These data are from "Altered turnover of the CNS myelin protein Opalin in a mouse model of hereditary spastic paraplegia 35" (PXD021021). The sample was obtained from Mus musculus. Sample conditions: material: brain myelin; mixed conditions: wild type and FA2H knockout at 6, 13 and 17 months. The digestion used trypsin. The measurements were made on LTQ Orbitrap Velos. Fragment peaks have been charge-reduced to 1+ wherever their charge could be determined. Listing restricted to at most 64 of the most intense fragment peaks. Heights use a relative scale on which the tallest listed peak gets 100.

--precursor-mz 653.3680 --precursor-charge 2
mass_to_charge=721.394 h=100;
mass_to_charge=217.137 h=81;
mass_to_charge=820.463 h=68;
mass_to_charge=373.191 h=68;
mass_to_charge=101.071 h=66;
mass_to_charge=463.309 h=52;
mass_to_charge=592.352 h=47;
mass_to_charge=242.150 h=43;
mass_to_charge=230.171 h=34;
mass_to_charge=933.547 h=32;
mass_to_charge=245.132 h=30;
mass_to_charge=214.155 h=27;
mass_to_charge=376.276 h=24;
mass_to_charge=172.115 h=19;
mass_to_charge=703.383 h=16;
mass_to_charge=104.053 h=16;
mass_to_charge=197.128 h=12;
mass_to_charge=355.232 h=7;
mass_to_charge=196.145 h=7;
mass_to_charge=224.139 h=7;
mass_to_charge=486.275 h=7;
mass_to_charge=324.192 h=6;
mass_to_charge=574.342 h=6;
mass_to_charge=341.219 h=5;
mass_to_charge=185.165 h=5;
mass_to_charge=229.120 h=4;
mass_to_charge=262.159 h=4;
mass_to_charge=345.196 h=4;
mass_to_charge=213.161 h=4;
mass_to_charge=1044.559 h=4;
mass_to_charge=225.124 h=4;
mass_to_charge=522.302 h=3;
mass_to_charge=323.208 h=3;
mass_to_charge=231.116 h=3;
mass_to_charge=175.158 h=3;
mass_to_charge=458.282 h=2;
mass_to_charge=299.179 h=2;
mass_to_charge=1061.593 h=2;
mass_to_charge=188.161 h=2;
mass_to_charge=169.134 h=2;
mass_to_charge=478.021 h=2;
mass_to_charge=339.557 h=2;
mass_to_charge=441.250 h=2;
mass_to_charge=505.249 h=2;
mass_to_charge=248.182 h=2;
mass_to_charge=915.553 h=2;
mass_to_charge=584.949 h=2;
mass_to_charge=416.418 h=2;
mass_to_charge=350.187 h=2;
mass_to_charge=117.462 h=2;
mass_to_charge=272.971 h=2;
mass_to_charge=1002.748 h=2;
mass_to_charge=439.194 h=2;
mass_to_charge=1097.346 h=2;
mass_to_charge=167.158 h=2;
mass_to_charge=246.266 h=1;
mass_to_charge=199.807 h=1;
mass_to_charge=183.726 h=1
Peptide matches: {"MLQLVEESK[TMT6plex]": "99%"}
Modifications: a TMT 6/10/11-plex tag on K9
Calculated monoisotopic mass: 1304.7213 Da
Intensity explained: 87%
Bonds covered: 7 of 8
From protein: Synaptosomal-associated protein 25 (Snap25, P60879)
Taxon: Mus musculus
Assignments: 101.071 -> imm. Q, 104.053 -> imm. M, 185.165 -> internal LV-CO, 213.161 -> internal LV, 214.155 -> internal LQ-CO, 217.137 -> a2, 229.120 -> internal VE, 230.171 -> whole tag, 242.150 -> internal LQ, 245.132 -> b2, 341.219 -> internal QLV, 345.196 -> a3, 355.232 -> internal LQL, 373.191 -> b3, 376.276 -> y1, 458.282 -> a4, 463.309 -> y2, 486.275 -> b4, 522.302 -> y7-H2O++, 574.342 -> y3-H2O, 592.352 -> y3, 703.383 -> y4-H2O, 721.394 -> y4, 820.463 -> y5, 933.547 -> y6